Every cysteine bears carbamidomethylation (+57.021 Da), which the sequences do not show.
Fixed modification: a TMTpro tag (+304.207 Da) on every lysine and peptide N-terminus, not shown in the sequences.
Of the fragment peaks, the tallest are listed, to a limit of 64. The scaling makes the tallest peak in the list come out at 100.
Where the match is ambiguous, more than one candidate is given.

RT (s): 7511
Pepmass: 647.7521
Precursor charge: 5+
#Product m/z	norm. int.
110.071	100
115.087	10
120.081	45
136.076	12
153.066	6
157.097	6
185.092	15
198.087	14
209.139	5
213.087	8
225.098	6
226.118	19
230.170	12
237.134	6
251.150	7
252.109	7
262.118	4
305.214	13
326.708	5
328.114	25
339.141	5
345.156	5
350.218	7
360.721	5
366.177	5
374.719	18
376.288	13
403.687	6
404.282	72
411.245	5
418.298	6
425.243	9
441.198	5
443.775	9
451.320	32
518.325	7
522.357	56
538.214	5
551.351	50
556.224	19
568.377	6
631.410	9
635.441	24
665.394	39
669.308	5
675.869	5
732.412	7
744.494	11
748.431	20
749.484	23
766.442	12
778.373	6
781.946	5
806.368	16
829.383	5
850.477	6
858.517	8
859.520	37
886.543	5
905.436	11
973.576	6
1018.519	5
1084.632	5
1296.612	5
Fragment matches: y1 at 451.320, y2 at 522.357, y3 at 635.441, y4 at 749.484, y5 at 886.543, y5++ at 443.775, y6 at 973.576, y9++ at 675.869, y10++ at 732.412, y11++ at 781.946, y12++ at 850.477, b1 at 404.282, b2 at 551.351, b3 at 665.394, b4 at 766.442, b4-H2O at 748.431, a1 at 376.288, int(PD-CO) at 185.092, int(HV-CO) at 209.139, int(PD) at 213.087, int(SH) at 225.098, int(HV) at 237.134, int(LH) at 251.150, int(HN) at 252.109, int(FN) at 262.118, int(PDD) at 328.114, int(SHN) at 339.141, int(LHV) at 350.218, int(DLH) at 366.177, int(PDDL) at 441.198, int(PDDLD) at 556.224, int(PDDLDL) at 669.308, immonium H at 110.071, immonium F at 120.081, immonium Y at 136.076, cleaved tag at 305.214
Putative peptide: VFNTTPDDLDLHVIYDVSHNIAK
Certainty: secure
Alternatives: n/a
Modified residues: only the fixed ones; Formula: C134[13C]14H230N32[15N]4O44; Theoretical neutral mass: 3233.7218 Da; Bond coverage: 14 of 22; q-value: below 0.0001; Residues whose order the peaks leave open: T5-L11, Y15-V17

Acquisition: Taxonomy: Homo sapiens. Protein cleavage by trypsin. Acquired on Orbitrap Exploris 480 with HCD.